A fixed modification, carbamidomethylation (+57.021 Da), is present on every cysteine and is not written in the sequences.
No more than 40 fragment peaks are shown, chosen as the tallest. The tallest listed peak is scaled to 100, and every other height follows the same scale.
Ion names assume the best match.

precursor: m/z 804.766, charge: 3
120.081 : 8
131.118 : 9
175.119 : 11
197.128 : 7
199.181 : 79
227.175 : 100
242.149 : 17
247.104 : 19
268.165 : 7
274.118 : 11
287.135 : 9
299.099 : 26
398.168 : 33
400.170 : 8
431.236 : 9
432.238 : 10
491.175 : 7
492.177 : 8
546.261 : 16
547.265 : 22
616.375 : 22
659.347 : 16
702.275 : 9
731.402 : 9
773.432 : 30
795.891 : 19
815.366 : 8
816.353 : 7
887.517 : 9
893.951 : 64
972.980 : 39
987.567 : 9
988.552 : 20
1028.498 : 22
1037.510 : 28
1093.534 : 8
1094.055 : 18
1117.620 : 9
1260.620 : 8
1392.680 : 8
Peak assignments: y5 at 616.375, y6 +D at 731.402, y14^2+ at 795.891, y16^2+ +PV at 893.951, y18^2+ +GT at 972.980, b2 +IL at 227.175, y19-NH3^2+ at 1028.498, a2 at 199.181, int PV at 197.128, int LQ at 242.149, int PVA at 268.165, int QGT at 287.135
Putative peptide: ILLQGTPVAQMTEDAIDAERLK (confidence 0.90)
Modifications: none; Formula: C104H178N28O35S; Calculated monoisotopic mass: 2411.2730 Da; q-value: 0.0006; Precursor neutral mass: 2411.276 Da

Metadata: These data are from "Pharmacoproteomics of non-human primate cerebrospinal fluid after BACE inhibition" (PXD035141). Sample from Macaca mulatta. Experimental condition: material: cerebrospinal fluid. Digested with trypsin. Setup: Q Exactive, HCD.